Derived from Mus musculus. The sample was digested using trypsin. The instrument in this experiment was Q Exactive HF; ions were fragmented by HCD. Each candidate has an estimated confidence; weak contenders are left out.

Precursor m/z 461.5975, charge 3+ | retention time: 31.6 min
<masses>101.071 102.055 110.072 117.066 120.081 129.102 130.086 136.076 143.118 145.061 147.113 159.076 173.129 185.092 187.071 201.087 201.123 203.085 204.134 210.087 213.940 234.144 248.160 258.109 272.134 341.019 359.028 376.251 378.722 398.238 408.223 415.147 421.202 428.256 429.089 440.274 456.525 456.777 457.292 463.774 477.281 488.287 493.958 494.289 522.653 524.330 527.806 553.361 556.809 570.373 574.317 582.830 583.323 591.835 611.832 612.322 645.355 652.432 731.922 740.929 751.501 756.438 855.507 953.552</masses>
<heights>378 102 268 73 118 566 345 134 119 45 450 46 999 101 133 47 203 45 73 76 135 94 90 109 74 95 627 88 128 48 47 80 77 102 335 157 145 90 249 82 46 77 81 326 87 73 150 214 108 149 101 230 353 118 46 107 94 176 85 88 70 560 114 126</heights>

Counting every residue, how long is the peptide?
The peptide is 12 residues long.

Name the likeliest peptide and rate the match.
{"SLQTSDVVIHRK": "confident, 99%"}

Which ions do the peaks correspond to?
101.071: imm(Q); 110.072: imm(H); 129.102: y(1)-H2O; 130.086: y(1)-NH3; 147.113: y(1); 173.129: a(2); 201.123: b(2); 376.251: y(6)++; 440.274: y(3); 477.281: y(8)++; 527.806: y(9)++; 553.361: y(4); 582.830: y(10)-H2O++; 583.323: y(10)-NH3++; 591.835: y(10)++; 652.432: y(5); 751.501: y(6); 953.552: y(8)

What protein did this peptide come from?
Membrane-associated guanylate kinase, WW and PDZ domain-containing protein 2 (Magi2, Q9WVQ1), residues 914 to 925; number of other genes with the same peptide: 1.

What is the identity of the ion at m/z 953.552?
What appears at m/z 953.552 is y(8), namely the last 8 residues (SDVVIHRK), charge 1+.

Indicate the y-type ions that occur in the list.
y1, y3, y4, y5, y6, y8, y9 and y10.

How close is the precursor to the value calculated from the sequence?
Theoretical m/z = 461.5965, thus error = +2.1 ppm.